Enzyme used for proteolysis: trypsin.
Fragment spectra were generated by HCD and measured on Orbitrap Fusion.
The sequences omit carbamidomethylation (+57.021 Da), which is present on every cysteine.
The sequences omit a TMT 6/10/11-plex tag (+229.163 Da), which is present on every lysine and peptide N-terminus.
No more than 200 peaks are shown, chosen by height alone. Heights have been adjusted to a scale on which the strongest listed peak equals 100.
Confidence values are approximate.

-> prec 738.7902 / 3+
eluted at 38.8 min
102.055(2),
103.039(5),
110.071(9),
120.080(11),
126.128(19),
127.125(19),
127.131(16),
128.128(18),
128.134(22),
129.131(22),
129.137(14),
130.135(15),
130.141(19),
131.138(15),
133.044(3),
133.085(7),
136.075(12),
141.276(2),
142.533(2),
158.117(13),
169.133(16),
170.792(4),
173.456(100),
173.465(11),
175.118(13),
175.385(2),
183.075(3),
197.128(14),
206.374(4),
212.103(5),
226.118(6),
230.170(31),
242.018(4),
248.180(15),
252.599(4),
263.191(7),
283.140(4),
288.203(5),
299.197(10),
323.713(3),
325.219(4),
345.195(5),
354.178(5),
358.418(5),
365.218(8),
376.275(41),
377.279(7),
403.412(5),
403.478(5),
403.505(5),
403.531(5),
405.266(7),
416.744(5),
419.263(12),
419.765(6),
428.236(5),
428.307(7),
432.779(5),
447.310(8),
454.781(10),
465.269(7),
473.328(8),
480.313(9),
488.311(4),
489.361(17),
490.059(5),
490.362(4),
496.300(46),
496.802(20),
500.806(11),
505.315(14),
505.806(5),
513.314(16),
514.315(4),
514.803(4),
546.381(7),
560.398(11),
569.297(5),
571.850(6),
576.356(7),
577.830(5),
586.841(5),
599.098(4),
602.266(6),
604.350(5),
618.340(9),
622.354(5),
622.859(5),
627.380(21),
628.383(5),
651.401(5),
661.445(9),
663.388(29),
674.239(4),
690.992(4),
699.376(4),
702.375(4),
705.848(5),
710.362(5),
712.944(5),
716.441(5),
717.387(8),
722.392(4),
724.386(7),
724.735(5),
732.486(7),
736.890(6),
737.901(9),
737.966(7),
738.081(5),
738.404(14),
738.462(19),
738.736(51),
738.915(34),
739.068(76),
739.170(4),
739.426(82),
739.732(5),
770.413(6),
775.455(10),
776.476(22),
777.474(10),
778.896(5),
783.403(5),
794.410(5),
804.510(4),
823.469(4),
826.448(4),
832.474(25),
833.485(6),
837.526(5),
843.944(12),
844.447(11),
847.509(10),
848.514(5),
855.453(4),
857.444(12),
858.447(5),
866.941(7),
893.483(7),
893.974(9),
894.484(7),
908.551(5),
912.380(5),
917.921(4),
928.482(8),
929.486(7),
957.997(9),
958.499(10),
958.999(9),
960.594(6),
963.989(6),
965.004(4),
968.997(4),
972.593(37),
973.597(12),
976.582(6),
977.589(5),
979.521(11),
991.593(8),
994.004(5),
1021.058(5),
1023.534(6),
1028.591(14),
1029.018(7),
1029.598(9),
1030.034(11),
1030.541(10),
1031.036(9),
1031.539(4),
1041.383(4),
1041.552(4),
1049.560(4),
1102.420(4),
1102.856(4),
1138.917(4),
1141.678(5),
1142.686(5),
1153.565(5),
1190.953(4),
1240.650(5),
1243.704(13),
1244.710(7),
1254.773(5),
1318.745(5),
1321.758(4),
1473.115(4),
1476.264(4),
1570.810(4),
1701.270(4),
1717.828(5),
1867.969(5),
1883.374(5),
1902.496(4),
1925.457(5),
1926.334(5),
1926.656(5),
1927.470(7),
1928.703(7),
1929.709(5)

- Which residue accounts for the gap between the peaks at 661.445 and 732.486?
  Gap 71.041: alanine (A), residue mass 71.037.

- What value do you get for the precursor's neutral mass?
  M = (m/z − 1.00728) × 3 = 2213.349 Da.

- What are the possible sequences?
  DIFGLGPVLLLDATALK
Probability correct: 99%

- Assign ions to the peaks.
  376.275 is y1 | 489.361 is y2 | 560.398 is y3 | 661.445 is y4 | 732.486 is y5 | 847.509 is y6 | 960.594 is y7 | 345.195 is b1 | 775.455 is b5 | 832.474 is b6 | 1028.591 is b8 | 1141.678 is b9 | 1254.773 is b10 | 120.080 is imm F | 230.170 is intact tag | 126.128 is reporter | 127.125 is reporter | 127.131 is reporter | 128.128 is reporter | 128.134 is reporter | 129.131 is reporter | 129.137 is reporter | 130.135 is reporter | 130.141 is reporter | 131.138 is reporter | 377.279 is y1+i | 490.362 is y2+i | 848.514 is y6+i | 1029.598 is b8+i | 1142.686 is b9+i

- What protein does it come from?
  Interferon-related developmental regulator 2 (IFRD2, Q12894), residues 391 to 407.